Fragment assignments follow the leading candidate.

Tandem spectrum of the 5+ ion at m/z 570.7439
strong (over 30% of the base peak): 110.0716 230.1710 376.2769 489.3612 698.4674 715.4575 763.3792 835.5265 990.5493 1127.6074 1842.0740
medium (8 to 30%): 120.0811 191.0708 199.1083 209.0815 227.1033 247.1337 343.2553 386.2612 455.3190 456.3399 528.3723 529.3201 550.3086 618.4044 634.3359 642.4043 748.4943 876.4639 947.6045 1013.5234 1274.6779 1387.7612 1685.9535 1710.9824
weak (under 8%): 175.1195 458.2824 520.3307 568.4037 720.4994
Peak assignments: y1 (376.2769), y2 (489.3612), y3 (618.4044), y4 (715.4575), b1 (343.2553), b2 (458.2824), b3 (529.3201), b4 (642.4043), b7 (990.5493), b8 (1127.6074), b9 (1274.6779), b10 (1387.7612), b12 (1842.0740), internal-PE-CO (199.1083), internal-PE (227.1033), internal-PK(+229.16) (455.3190), internal-IPK(+229.16) (568.4037), internal-PK(+229.16)PPV (748.4943), H immonium (110.0716), F immonium (120.0811), intact tag (230.1710)
What it could be: {"(+229.16)-LDALSNFHFIPK(+229.16)PPVPEIK(+229.16)": "99%"}
Mods: a TMT 6/10/11-plex tag on the N-terminus, a TMT 6/10/11-plex tag on K12 and a TMT 6/10/11-plex tag on K19
Elemental formula: C128[13C]12H220N27[15N]3O32
Calculated mass: 2848.6824 Da
Precursor error: +0.3 ppm
Matched intensity: 64%
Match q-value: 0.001
Precursor neutral mass: 2848.683 Da

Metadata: Derived from Homo sapiens. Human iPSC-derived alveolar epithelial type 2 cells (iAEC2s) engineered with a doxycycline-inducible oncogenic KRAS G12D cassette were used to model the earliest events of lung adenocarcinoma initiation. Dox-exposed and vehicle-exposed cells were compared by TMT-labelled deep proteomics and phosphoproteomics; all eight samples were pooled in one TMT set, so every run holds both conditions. The sample: strain: iPSC line with NKX2-1 GFP and SFTPC tdTomato reporters; material: iPSC-derived alveolar epithelial type 2 cells; genotype: doxycycline-inducible KRAS G12D in AAVS1; extract: whole proteome; tmt mix: doxycycline vs vehicle. The sample was digested using trypsin. Acquisition instrument: Q Exactive HF-X. Peaks come from MaxQuant's processed lists, in which most multiply charged fragments are given as 1+.